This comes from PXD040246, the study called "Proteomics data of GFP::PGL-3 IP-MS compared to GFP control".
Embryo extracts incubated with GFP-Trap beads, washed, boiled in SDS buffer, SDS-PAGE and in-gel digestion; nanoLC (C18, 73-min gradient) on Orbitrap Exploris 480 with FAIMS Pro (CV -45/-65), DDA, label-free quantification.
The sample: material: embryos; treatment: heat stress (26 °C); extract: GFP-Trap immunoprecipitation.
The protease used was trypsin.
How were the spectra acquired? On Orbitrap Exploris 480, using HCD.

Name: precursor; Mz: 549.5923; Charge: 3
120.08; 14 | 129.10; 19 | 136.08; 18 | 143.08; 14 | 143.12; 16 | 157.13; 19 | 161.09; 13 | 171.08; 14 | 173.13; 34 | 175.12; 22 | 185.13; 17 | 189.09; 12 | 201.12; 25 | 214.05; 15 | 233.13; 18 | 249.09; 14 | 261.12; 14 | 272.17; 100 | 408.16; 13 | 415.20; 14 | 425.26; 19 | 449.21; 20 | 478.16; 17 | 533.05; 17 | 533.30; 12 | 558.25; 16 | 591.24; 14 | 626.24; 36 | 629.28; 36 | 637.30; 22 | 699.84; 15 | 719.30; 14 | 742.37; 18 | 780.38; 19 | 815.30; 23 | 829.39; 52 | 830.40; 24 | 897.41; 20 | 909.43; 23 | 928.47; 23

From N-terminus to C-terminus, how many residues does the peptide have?
14 amino acid residues.

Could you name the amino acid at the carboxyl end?
That is lysine (K).

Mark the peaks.
558.25 y4; 629.28 y5; 742.37 y6; 829.39 y7; 415.20 y7^2+; 928.47 y8; 699.84 y12^2+; 249.09 b2; 478.16 b4; 591.24 b5; 719.30 b6; 129.10 y1-H2O

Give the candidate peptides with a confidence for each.
TM(ox)NDLQVSLANHC(cam)K
Confidence: very high, 99%

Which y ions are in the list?
y4, y5, y6, y7, y8 and y12.

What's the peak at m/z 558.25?
At m/z 558.25 the ion is y4, which denotes the last 4 residues (NHCK), charge 1+.